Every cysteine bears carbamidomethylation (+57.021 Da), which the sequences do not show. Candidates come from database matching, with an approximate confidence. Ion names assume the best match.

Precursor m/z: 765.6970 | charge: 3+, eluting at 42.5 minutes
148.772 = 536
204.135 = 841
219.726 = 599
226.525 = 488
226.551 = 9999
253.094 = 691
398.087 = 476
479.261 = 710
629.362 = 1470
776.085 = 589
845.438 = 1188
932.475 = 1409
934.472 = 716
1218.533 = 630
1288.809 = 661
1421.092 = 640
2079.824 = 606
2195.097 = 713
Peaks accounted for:
204.135  y2
479.261  b4
629.362  y7
845.438  y9
932.475  y10
934.472  b9
Putative peptide: LLHDPATDAEDNASTDGSPALGK
Confidence: 0.90
Other candidates: none
Molecular formula: C95H151N27O39; Theoretical neutral mass: 2294.0662 Da; Bond coverage: 6 of 22; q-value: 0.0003; Residues the ladder does not order: L1-D4, P5-A9, E10-A13, T15-D16, G17-L21, G22-K23

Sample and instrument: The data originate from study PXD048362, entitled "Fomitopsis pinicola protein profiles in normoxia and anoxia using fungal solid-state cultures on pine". The specimen is from Fomitopsis pinicola. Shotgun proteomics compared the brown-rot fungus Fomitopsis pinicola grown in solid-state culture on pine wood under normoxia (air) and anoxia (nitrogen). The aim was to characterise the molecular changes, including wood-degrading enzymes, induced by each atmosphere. The digest was prepared with trypsin. Mass spectrometer: Orbitrap Exploris 480.